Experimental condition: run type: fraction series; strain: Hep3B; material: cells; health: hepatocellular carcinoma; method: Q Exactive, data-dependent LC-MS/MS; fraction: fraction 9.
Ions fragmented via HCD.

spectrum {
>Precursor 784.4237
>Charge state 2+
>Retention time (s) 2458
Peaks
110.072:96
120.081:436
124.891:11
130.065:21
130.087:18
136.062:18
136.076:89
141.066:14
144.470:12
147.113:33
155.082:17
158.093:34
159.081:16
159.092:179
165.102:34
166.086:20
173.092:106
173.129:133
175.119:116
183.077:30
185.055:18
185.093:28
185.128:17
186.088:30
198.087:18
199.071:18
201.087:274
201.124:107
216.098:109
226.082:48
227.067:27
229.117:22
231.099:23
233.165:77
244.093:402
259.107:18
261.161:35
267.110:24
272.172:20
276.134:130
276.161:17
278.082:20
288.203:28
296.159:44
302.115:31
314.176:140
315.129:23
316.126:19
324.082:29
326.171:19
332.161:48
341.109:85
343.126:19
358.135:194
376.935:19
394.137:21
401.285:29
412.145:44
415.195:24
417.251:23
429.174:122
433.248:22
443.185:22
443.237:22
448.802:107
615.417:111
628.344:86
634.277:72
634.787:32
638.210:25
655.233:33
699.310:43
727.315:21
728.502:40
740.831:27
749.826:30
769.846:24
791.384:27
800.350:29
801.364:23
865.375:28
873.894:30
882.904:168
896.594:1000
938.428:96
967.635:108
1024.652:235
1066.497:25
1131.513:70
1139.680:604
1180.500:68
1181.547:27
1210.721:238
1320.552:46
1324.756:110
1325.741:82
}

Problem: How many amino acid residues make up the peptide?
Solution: 15 residues.

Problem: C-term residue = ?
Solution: Arginine (R)

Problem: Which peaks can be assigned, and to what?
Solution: 158.093: y1-NH3, 175.119: y1, 185.128: int(AI), 186.088: int(NA), 216.098: a2, 226.082: b2-H2O, 227.067: b2-NH3, 244.093: b2, 288.203: y2, 315.129: int(ENA), 341.109: b3-NH3, 358.135: b3, 401.285: y3, 412.145: b4-NH3, 429.174: b4, 448.802: y8++, 615.417: y5, 655.233: b7-NH3, 728.502: y6, 896.594: y8, 967.635: y9, 1024.652: y10, 1139.680: y11, 1210.721: y12, 1324.756: y13

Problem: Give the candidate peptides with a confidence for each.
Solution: NENAN[+0.9840]GAPAITLLIR
Match confidence: very high, 99%

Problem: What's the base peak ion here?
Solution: m/z 896.594 is labelled y8, which refers to the last 8 residues (PAITLLIR), charge 1+.

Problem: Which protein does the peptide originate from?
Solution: FACT complex subunit SPT16 (SUPT16H, Q9Y5B9), residues 94 to 108.

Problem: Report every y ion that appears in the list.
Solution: y1, y2, y3, y5, y6, y8, y9, y10, y11, y12 and y13.